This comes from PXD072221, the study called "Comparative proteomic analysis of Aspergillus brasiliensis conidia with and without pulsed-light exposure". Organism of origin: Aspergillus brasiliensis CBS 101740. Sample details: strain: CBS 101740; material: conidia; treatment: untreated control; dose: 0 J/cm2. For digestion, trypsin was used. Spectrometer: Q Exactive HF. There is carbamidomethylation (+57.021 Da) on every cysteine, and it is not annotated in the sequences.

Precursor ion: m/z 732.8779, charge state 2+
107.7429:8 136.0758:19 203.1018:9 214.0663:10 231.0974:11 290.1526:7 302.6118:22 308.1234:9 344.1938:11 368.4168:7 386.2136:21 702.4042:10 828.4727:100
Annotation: 136.0758 [imm(Y)], 203.1018 [a2], 231.0974 [b2], 308.1234 [internal YSG], 344.1938 [internal VPF], 386.2136 [y4], 828.4727 [y8]
Proposed peptide: TEYSGVPFVVPGGR
Match confidence: about even, 60%
Measured neutral mass: 1463.741 Da